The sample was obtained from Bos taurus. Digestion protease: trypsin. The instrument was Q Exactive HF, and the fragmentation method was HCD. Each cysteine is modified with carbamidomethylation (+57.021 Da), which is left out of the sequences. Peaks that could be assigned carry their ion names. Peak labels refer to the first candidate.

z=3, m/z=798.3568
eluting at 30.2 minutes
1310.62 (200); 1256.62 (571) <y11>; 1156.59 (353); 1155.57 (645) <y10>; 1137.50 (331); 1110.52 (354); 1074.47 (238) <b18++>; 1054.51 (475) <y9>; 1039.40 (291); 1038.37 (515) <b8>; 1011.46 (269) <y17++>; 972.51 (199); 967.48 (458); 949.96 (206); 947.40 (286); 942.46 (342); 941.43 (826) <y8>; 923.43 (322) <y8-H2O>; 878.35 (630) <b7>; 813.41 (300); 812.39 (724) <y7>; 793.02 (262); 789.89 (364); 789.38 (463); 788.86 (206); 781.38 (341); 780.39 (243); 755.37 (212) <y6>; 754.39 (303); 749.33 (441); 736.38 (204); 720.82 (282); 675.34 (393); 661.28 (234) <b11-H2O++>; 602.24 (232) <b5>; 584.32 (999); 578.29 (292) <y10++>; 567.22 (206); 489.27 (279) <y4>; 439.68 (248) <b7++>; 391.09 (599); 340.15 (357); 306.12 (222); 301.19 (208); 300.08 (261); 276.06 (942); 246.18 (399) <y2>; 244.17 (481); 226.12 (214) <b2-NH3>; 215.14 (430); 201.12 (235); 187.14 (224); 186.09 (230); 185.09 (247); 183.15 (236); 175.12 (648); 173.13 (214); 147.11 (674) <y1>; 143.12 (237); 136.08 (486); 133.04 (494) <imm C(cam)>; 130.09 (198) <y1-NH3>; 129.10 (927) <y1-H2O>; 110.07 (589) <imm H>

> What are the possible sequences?
KNEDDFECVTTLEGHENEVK, 99%

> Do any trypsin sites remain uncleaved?
It contains 1, located after K1.

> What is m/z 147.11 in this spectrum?
At m/z 147.11: y1, corresponding to the last residue (K), charge 1+.

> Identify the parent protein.
Probable cytosolic iron-sulfur protein assembly protein CIAO1 (CIAO1, Q32PJ6), residues 90 to 109.